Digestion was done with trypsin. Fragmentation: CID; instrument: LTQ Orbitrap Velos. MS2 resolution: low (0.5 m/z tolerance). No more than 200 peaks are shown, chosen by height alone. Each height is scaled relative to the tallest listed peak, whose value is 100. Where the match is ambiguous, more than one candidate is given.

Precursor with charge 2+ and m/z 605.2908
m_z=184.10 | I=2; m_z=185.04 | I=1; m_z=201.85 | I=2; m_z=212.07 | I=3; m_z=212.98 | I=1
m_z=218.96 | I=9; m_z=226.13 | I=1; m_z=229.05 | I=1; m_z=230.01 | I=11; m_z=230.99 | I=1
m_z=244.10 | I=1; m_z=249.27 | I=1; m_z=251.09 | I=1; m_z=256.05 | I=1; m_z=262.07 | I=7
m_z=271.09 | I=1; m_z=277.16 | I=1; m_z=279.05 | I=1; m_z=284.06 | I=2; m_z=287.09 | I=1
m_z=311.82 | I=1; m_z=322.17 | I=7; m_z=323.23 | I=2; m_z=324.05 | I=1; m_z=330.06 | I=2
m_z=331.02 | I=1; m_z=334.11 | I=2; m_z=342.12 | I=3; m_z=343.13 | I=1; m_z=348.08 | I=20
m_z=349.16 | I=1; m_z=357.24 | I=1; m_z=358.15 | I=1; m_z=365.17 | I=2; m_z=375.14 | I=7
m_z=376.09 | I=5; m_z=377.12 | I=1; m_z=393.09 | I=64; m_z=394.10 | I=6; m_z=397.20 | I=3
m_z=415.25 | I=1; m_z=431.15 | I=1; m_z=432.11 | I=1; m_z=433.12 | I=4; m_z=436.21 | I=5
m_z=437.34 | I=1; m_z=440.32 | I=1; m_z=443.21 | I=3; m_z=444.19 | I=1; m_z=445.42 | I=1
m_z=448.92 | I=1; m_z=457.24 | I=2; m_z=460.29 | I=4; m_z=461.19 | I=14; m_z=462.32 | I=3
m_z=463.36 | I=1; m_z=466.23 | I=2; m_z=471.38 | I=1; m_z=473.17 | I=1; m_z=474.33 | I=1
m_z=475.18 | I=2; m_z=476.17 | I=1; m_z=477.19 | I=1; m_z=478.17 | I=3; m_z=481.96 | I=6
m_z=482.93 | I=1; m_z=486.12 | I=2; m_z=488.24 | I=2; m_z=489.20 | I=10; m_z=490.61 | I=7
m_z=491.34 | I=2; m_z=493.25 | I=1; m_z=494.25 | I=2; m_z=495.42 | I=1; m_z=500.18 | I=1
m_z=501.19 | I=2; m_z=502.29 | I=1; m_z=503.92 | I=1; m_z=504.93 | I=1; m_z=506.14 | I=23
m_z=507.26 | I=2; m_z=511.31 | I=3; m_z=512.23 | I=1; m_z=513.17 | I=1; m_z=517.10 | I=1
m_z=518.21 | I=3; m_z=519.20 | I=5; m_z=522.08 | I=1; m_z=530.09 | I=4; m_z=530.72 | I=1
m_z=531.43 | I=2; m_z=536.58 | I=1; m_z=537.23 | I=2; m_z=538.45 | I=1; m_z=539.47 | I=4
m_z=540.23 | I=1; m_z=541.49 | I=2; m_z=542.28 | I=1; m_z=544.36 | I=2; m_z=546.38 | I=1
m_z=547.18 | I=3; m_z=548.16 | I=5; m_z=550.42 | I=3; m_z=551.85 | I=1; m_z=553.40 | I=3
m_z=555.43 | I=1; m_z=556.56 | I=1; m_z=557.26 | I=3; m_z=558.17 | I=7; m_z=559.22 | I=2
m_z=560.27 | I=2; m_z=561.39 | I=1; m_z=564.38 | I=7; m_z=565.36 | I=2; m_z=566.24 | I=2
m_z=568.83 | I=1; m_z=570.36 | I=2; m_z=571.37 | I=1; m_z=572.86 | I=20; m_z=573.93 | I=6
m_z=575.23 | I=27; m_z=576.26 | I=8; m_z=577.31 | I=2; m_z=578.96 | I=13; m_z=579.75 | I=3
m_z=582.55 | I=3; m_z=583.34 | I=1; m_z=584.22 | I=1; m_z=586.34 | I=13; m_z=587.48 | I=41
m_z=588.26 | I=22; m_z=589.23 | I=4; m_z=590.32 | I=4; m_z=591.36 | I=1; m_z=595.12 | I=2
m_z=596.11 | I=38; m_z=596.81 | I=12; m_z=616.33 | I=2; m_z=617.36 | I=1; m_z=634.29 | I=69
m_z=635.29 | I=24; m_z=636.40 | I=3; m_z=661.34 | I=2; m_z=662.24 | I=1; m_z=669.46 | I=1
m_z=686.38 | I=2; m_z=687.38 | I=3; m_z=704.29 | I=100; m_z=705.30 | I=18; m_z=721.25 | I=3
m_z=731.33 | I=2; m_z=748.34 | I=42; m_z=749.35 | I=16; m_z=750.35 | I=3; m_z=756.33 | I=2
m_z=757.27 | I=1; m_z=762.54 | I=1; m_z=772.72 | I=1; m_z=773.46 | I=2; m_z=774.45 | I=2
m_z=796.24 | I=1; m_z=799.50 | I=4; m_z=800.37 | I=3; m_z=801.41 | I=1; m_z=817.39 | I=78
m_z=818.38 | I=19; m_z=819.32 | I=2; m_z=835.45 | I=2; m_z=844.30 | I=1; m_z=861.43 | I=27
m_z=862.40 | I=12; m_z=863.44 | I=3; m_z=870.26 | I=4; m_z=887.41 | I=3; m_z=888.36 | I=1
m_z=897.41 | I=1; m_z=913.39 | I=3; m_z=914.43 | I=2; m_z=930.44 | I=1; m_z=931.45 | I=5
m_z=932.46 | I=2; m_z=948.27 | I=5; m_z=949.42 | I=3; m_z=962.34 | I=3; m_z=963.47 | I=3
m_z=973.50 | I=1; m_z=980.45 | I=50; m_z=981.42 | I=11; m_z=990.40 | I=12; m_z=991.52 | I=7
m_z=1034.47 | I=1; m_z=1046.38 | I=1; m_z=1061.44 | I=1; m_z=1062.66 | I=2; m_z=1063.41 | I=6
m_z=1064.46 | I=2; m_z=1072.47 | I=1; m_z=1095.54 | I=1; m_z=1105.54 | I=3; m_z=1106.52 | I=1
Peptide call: NDYLTNNIDK (99%)
Modifications: none; Chemical formula: C51H80N14O20; Calculated monoisotopic mass: 1208.5673 Da; Mass error: -0.2 ppm; Intensity explained: 39%; Observed mass: 1208.567 Da; Residues the ladder does not order: N1-D2, T5-N6
Matched peaks: b2-18 = 212.07, b2 = 230.01, y2 = 262.07, a3 = 365.17, b3 = 393.09, b3 13C = 394.10, a4 = 478.17, b4-18 = 488.24, y4 or b4-17 = 489.20, b4 = 506.14, b4 13C = 507.26, precursor-18(2+) = 596.11, y6-17 = 687.38, y6 = 704.29, y6 13C = 705.30, b6 = 721.25, y7 = 817.39, y7 13C = 818.38, b7 = 835.45, b8-17 = 931.45, b8-17 13C = 932.46, y8-17 = 963.47, y8 = 980.45, y8 13C = 981.42, b9 = 1063.41, b9 13C = 1064.46